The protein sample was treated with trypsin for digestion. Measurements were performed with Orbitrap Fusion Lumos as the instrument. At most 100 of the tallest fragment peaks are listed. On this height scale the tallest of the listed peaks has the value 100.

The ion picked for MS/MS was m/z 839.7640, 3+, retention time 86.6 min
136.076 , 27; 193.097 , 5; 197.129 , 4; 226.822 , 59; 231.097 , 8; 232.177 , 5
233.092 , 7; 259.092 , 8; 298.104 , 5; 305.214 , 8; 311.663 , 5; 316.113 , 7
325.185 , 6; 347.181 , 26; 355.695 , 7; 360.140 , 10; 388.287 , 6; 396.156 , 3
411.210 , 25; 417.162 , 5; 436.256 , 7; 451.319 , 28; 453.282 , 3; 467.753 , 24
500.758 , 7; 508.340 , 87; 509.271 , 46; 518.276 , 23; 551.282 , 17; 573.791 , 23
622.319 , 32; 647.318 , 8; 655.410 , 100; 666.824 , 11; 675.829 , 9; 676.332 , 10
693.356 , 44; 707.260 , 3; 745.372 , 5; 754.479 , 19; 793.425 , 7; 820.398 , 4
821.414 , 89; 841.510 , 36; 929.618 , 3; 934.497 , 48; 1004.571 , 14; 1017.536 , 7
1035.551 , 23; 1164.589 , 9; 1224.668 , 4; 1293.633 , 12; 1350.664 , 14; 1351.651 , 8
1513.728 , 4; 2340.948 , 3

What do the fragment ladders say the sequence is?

The neutral mass is 2516.270 Da for the 3+ precursor at m/z 839.7640.

The y series is read from the C-terminus and starts from water plus a proton (19.018):
y1 451.319: +432.301 = K(+304.21)
y2 508.340: +57.021 = G
y3 655.410: +147.070 = F
y4 754.479: +99.069 = V
y5 841.510: +87.031 = S
y6 1004.571: +163.061 = Y
y8 1224.668: +220.097 = maybe G + Y; order not shown
Step from the last y ion to MH+: 1292.61 = a stretch that the mass alone does not identify

b ladder, read from the N-terminal end, beginning with a proton (1.007):
b1 436.256: +435.249 = M with the terminal +304.21
b2 551.282: +115.026 = D
b3 622.319: +71.037 = A
b4 693.356: +71.037 = A
b5 821.414: +128.058 = Q
b6 934.497: +113.083 = L/I
b7 1035.551: +101.054 = T
b8 1164.589: +129.038 = E
b9 1293.633: +129.044 = E
b10 1350.664: +57.031 = G
b11 1513.728: +163.064 = Y

The assignment is [+304.2071]-MDAAQLTEEGYYSVFGK[+304.2071], and calculation gives its mass as 2516.275 Da. The masses do not tell L from I, so that choice is not read from the ladders.

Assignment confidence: 99%
Ions assigned: 136.076 Y immonium; 231.097 internal-TE; 259.092 internal-EE; 298.104 internal-EEG-18; 305.214 intact tag; 316.113 internal-EEG; 360.140 internal-TEE; 417.162 internal-TEEG; 436.256 b1; 451.319 y1; 508.340 y2; 551.282 b2; 622.319 b3; 655.410 y3; 693.356 b4; 754.479 y4; 793.425 a5; 821.414 b5; 841.510 y5; 934.497 b6; 1004.571 y6; 1017.536 b7-18; 1035.551 b7; 1164.589 b8; 1224.668 y8; 1293.633 b9; 1350.664 b10; 1513.728 b11